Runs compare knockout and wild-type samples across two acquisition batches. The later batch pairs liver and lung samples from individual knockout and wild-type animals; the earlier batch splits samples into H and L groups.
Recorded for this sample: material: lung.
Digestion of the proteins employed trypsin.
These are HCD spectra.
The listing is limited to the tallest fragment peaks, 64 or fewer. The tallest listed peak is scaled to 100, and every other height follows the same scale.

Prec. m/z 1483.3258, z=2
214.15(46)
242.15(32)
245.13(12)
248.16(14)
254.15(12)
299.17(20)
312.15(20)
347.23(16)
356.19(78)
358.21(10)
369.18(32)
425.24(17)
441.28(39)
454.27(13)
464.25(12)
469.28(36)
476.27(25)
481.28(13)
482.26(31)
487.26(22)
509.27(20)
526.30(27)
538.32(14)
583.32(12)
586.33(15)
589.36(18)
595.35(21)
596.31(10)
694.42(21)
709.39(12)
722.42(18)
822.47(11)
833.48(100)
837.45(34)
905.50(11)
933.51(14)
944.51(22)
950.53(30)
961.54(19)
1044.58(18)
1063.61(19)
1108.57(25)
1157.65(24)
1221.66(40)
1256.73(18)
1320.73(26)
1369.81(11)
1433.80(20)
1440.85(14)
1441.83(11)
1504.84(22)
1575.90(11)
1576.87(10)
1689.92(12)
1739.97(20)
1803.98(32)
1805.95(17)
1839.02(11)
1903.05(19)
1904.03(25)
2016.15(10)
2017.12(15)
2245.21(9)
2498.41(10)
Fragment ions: a2 (214.15), b2 (242.15), int. PF (245.13), y2 (248.16), int. GPV (254.15), b3 (299.17), int. PVD (312.15), y3 (347.23), b4 (356.19), int. PFL (358.21), int. GPVD (369.18), int. PVDL (425.24), a5 (441.28), b5 (469.28), y4 (476.27), int. PFLE (487.26), b6 (526.30), int. PVDLL (538.32), int. PFLEV (586.33), y5 (589.36), b8 (722.42), y7 (833.48), b9 (837.45), y8-NH3 (944.51), b10 (950.53), y8 (961.54), y9-CH4SO (1044.58), b11 (1063.61), y9 (1108.57), y10-CH4SO (1157.65), y10 (1221.66), y11-CH4SO (1256.73), y11 (1320.73), y12-CH4SO (1369.81), y12 (1433.80), y13-CH4SO (1440.85), y13 (1504.84), y14 (1575.90), y15 (1689.92), y16-CH4SO (1739.97), y16 (1803.98), y17 (1903.05), y18 (2016.15)
Peptide: [Carbamidomethyl]-ALGGIGPVDLLVNNAALVIM[Oxidation]QPFLEVTK, favoured